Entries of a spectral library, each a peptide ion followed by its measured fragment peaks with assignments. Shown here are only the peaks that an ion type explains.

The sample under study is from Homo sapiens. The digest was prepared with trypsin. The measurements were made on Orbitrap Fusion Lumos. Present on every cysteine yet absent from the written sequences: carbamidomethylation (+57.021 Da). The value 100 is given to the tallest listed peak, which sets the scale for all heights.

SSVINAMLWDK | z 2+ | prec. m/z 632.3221
129.102: 18 (y1-H2O)
147.076: 16 (a2)
147.113: 10 (y1)
159.092: 12 (imm W)
175.071: 14 (b2)
256.130: 76 (b3-H2O)
262.141: 20 (y2)
274.140: 20 (b3)
317.130: 15 (internal-NAM)
430.210: 16 (y3-H2O)
448.222: 42 (y3)
561.308: 33 (y4)
692.352: 18 (y5)
763.381: 29 (y6)
860.411: 11 (y7-NH3)
877.434: 100 (y7)
990.515: 69 (y8)
Match probability: 0.99

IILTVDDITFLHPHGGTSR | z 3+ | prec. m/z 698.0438
173.128: 8 (internal-TV-CO)
175.119: 6 (y1)
187.144: 20 (internal-LT-CO)
197.128: 4 (internal-LT-H2O)
199.180: 76 (a2)
201.123: 6 (internal-TV)
215.139: 19 (internal-LT)
227.175: 47 (b2)
235.118: 4 (internal-HP)
316.150: 4 (internal-TVD)
330.128: 4 (internal-VDD)
340.259: 6 (b3)
423.296: 7 (b4-H2O)
424.706: 4 (y8^2)
431.177: 6 (internal-TVDD)
445.193: 3 (internal-DDIT)
477.240: 11 (y5)
481.253: 5 (y9^2)
499.263: 3 (internal-TFLH)
554.787: 5 (y10^2)
605.309: 12 (y11^2)
614.299: 9 (y6)
661.851: 8 (y12^2)
662.351: 8 (y12^2 13C)
694.324: 3 (y7-NH3)
711.352: 100 (y7)
719.362: 8 (y13^2)
776.877: 24 (y14^2)
826.411: 16 (y15^2)
848.410: 42 (y8)
876.934: 27 (y16^2)
924.469: 3 (y17-H2O^2)
924.965: 4 (y17-NH3^2)
925.461: 5 (y17-NH3^2 13C)
933.478: 28 (y17^2)
961.495: 17 (y9)
1108.558: 13 (y10)
1209.607: 21 (y11)
1322.687: 3 (y12)
Match probability: 0.99

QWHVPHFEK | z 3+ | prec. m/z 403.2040
110.070: 89 (imm H)
120.080: 100 (imm F)
129.101: 66 (y1-H2O)
130.085: 40 (y1-NH3)
147.112: 46 (y1)
159.091: 22 (imm W)
258.141: 13 (y2-H2O)
280.644: 13 (y4^2)
297.133: 25 (b2-H2O)
329.169: 29 (y5^2)
384.684: 23 (b6-NH3^2)
397.528: 29 (prec-NH3^3)
423.221: 47 (y3)
434.191: 60 (b3-H2O)
435.180: 49 (b3-NH3)
511.228: 16 (internal-PHFE)
534.243: 16 (b4-NH3)
560.281: 32 (y4)
657.332: 54 (y5)
768.352: 15 (b6-NH3)
Match probability: 0.98